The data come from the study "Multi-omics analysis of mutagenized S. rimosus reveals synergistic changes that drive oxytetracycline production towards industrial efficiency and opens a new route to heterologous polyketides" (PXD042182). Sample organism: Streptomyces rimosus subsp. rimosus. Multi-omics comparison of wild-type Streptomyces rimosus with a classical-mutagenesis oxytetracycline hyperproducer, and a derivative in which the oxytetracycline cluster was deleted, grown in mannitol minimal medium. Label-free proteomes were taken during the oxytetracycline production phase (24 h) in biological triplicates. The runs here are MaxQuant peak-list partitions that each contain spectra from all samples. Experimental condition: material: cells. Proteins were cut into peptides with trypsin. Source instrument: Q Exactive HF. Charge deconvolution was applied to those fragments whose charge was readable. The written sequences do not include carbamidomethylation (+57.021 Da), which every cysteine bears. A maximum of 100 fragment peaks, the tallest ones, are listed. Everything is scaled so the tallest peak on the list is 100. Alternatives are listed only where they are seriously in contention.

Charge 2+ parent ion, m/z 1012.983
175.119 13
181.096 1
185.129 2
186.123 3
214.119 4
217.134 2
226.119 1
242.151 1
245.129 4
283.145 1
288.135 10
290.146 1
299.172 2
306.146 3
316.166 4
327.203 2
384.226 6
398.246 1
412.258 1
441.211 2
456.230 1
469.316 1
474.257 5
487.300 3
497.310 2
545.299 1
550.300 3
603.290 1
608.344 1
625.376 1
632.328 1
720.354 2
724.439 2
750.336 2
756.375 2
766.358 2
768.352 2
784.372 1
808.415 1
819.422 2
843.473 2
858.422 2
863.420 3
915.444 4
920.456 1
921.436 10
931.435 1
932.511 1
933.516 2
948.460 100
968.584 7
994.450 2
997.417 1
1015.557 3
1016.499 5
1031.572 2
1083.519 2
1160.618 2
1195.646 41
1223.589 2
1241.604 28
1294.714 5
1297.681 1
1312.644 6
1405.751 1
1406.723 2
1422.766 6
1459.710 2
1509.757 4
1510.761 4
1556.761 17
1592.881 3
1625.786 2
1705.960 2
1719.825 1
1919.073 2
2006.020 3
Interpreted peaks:
474.257  y4
545.299  y5 +A
632.328  y6 +S
858.422  y8 +PE
915.444  y9 +G
1016.499  y10 +T
1241.604  y12 +PQ
1312.644  y13 +A
1459.710  y14 +F
1556.761  y15 +P
1719.825  y16 +Y
306.146  b3 +GTF
784.372  b7
1223.589  y12-18
288.135  b3-18
766.358  b7-18
863.420  b8-18
756.375  a7
316.166  internal-PFA
First choice: GTFYPFAPQTGPESAPTEK 0.99
Modifications: none; Share of listed intensity explained: 26%; Backbone bonds with an ion: 11 of 18; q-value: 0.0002; Taxon: Streptomyces rimosus; Neutral mass: 2023.951 Da